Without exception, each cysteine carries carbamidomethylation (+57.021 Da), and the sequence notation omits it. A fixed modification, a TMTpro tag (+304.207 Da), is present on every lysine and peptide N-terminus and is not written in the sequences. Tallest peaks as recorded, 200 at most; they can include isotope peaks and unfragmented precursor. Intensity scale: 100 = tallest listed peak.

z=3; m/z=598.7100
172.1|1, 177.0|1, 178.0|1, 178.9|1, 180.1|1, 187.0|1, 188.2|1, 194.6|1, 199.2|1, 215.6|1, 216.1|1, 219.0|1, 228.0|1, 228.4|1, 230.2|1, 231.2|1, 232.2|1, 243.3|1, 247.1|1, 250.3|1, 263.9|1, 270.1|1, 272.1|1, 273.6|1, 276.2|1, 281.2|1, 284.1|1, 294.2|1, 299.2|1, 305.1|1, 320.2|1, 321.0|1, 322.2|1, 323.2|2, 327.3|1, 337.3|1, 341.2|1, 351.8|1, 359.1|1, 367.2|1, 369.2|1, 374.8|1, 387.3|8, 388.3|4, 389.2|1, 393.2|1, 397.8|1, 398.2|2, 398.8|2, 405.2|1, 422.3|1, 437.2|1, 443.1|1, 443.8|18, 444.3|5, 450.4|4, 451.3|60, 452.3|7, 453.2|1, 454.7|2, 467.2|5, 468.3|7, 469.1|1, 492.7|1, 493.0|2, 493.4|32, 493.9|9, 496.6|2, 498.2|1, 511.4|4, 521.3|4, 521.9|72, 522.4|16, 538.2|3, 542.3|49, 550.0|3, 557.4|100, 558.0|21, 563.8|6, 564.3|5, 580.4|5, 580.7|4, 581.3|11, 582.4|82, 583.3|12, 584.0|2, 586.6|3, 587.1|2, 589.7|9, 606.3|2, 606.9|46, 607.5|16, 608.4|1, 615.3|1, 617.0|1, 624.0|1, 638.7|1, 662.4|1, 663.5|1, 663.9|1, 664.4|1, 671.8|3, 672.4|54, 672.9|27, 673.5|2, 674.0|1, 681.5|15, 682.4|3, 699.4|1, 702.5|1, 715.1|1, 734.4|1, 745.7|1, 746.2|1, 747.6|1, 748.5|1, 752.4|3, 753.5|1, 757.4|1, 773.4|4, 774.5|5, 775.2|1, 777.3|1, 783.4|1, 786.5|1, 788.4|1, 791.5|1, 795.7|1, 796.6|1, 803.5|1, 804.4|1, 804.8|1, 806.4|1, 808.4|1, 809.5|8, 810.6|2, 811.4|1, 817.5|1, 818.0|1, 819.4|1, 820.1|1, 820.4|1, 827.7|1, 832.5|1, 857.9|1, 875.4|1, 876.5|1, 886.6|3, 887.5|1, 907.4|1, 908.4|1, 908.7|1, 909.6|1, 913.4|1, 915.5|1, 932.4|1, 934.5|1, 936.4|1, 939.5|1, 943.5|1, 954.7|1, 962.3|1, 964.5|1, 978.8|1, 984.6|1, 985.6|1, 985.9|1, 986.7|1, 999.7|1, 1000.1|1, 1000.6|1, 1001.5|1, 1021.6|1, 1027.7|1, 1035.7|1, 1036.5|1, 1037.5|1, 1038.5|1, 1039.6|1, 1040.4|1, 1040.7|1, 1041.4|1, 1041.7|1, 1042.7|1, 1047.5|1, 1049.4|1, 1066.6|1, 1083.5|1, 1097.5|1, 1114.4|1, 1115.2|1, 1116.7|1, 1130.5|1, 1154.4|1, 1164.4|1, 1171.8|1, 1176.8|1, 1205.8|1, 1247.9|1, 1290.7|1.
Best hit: VAAVGALVGAVMK
Match confidence: firm
Molecular formula: C69[13C]14H146N16[15N]4O20S
Mass error: -0.7 ppm
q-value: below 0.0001
Organism: Streptomyces formicae
Measured neutral mass: 1793.108 Da
Order taken from the database: V1-A6
Interpreted peaks:
* 451.3 = y1
* 582.4 = y2
* 681.5 = y3
* 752.4 = y4
* 809.5 = y5
* 511.4 = y7(2+)
* 773.4 = b6
* 387.3 = b6(2+)
* 886.6 = b7
* 443.8 = b7(2+)
* 493.4 = b8(2+)
* 521.9 = b9(2+)
* 557.4 = b10(2+)
* 606.9 = b11(2+)
* 672.4 = b12(2+)
* 564.3 = y2-H2O
* 452.3 = y1 M+1
* 583.3 = y2 M+1
* 682.4 = y3 M+1
* 753.5 = y4 M+1
* 810.6 = y5 M+1
* 887.5 = b7 M+1

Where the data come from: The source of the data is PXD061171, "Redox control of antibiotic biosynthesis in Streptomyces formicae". Taxonomy: Streptomyces formicae. Conditions of this sample: material: whole-cell biomass; medium: SFM agar; time: 5 days growth. Proteins were proteolysed with trypsin. Tandem mass spectra were obtained on Orbitrap Eclipse by means of CID fragmentation. Fragment masses are of low resolution, good to about 0.5 m/z.